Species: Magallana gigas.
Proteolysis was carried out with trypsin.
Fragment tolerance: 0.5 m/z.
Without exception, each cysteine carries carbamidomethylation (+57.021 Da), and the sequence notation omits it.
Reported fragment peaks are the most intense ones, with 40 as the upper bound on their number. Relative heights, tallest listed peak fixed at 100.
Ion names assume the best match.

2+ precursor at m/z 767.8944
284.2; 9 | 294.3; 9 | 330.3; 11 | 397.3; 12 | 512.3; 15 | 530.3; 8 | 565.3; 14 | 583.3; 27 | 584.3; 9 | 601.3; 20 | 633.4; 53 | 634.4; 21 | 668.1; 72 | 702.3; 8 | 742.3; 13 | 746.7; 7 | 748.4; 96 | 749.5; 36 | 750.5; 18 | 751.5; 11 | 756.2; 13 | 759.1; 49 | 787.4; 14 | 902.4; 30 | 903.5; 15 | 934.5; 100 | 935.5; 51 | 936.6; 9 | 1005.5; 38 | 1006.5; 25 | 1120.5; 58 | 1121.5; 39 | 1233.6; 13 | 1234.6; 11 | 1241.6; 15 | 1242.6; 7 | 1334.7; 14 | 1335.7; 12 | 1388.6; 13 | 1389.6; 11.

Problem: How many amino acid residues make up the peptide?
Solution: 13 residues long.

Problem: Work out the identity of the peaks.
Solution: y2 +FK 294.3, y5 +PEL 633.4, y6 +D 748.4, y7 +W 934.5, y8 +A 1005.5, y9 +D 1120.5, y10 +L 1233.6, y11 +T 1334.7, y11²⁺ 668.1, b5 530.3, b6 +A 601.3, b7 +W 787.4, b8 +D 902.4, b11 +PEL 1241.6, b12 +F 1388.6, b3-H2O 284.2, b4-H2O 397.3, b5-H2O 512.3, b6-H2O 583.3, p-H2O²⁺ 759.1, b6-H2O iso1 584.3, y5 iso1 634.4, y6 iso1 749.5, b8 iso1 903.5, y7 iso1 935.5, y8 iso1 1006.5, y9 iso1 1121.5, y10 iso1 1234.6, b11 iso1 1242.6, y11 iso1 1335.7, b12 iso1 1389.6

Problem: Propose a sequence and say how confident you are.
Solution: SITLDAWDPELFK 99%

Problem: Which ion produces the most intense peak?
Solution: m/z 934.5 represents y7, namely the last 7 residues (WDPELFK), charge 1+.

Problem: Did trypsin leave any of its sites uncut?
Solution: The peptide contains none.